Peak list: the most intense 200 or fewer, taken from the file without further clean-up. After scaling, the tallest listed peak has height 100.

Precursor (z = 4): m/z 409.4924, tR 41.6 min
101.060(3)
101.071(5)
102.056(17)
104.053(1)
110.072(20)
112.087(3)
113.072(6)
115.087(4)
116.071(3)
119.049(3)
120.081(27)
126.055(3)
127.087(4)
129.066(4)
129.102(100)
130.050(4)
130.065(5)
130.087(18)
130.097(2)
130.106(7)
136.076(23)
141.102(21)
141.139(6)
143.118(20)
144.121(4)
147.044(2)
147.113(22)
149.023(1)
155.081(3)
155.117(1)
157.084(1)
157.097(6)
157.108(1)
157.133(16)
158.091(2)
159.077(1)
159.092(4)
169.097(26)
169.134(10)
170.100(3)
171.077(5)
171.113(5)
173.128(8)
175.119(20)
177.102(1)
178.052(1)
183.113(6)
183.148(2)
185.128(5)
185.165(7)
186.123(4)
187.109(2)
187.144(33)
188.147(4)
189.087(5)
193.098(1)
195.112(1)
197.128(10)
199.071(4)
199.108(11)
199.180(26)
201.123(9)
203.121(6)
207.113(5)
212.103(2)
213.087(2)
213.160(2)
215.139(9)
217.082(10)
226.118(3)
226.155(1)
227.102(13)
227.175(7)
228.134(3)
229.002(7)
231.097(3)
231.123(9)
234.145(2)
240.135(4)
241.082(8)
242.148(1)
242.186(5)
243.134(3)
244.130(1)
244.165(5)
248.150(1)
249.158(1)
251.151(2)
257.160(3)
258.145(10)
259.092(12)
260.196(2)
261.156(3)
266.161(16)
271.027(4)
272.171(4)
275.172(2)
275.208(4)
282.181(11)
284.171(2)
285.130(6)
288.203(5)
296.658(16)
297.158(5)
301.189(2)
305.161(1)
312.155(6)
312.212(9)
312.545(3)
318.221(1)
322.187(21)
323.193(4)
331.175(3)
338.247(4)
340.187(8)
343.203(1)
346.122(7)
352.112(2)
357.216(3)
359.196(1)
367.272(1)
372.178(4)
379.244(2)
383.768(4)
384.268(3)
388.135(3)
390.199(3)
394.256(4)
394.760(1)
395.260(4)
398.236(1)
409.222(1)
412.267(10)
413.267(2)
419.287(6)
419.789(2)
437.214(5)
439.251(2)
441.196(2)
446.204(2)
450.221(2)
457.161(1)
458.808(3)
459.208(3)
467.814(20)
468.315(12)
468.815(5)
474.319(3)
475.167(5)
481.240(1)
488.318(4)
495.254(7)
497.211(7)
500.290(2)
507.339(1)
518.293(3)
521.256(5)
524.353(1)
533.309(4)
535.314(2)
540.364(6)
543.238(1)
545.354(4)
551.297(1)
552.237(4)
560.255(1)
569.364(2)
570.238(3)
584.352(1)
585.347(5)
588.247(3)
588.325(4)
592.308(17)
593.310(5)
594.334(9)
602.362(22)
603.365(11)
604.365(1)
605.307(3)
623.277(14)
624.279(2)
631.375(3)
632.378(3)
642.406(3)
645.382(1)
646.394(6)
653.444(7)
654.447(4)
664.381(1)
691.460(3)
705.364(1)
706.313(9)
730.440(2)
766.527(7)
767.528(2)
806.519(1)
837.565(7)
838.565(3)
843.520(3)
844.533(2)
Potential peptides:
- LSEEELPAILKHKK, 99%
Formula: C74H127N19O22 | Monoisotopic mass: 1633.9403 Da | Precursor error: +0.1 ppm | Share of listed intensity explained: 28% | Bonds covered: 11 of 13 | Stretches of unproven order: L1-S2
Ions assigned:
  129.102 y1-H2O
  147.113 y1
  110.072 Imm-H
  467.814 y8 2+
  130.087 y1-NH3
  102.056 Imm-E
  468.315 y8 2+ isotope
  412.267 y3
  312.212 y8 3+
  201.123 b2
  173.128 a2
  653.444 y5
  837.565 y7
  766.527 y6
  183.113 b2-H2O
  419.287 y7 2+
  312.155 b3-H2O
  540.364 y4
  468.815 y8 2+ 2nd isotope
  275.208 y2
  383.768 y6 2+
  394.256 y3-H2O
  654.447 y5 isotope
  838.565 y7 isotope
  459.208 b4
  588.247 b5
  312.545 y8 3+ isotope
  570.238 b5-H2O
  384.268 y6 2+ isotope
  441.196 b4-H2O
  767.528 y6 isotope
  419.789 y7 2+ isotope
  413.267 y3 isotope
  560.255 a5
  524.353 y9 2+

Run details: The biological source of the sample is Homo sapiens. Proteins were cut into peptides with trypsin. MS2 fragmentation method: HCD.